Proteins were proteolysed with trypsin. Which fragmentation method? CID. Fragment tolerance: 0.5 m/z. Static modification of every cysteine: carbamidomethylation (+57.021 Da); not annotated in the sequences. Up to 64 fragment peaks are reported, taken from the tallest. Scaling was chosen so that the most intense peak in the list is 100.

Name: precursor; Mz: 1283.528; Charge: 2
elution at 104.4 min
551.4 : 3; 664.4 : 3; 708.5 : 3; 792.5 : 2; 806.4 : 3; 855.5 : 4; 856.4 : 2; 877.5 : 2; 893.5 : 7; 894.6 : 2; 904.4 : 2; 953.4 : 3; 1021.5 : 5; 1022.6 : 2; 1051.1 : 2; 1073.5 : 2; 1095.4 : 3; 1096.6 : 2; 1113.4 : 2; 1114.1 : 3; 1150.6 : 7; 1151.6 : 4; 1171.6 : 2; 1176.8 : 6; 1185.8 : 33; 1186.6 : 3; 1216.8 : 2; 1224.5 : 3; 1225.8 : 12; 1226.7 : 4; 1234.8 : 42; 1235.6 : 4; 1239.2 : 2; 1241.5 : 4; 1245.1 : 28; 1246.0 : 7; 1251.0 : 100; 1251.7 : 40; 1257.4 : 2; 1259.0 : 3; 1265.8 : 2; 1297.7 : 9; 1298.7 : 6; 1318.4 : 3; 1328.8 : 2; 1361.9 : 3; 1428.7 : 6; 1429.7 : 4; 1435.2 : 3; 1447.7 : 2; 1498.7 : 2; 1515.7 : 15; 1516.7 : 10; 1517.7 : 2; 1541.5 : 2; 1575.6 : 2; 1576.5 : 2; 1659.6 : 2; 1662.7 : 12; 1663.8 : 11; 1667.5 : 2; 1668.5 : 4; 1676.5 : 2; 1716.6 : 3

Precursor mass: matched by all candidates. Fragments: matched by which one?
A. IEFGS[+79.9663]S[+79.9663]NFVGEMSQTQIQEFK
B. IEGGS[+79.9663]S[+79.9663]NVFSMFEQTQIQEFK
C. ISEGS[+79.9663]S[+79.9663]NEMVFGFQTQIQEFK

Choice B (IEGGS[+79.9663]S[+79.9663]NVFSMFEQTQIQEFK). Matching b and y ions: 7 for A, 13 for B and 8 for C.

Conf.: good, 90%
Marked peaks: 551.4 -> y4; 664.4 -> y5; 792.5 -> y6; 806.4 -> b8-H3PO4; 893.5 -> y7; 894.6 -> y7 13C; 904.4 -> b8; 953.4 -> b9-H3PO4; 1021.5 -> y8; 1022.6 -> y8 13C; 1150.6 -> y9; 1151.6 -> y9 13C; 1171.6 -> b11-H3PO4; 1234.8 -> precursor-H3PO4²⁺; 1241.5 -> a11; 1297.7 -> y10; 1298.7 -> y10 13C; 1318.4 -> b12-H3PO4; 1428.7 -> y11; 1429.7 -> y11 13C; 1447.7 -> b13-H3PO4; 1498.7 -> y12-NH3; 1515.7 -> y12; 1516.7 -> y12 13C; 1575.6 -> b14-H3PO4; 1576.5 -> b14-H3PO4 13C; 1662.7 -> y13; 1663.8 -> y13 13C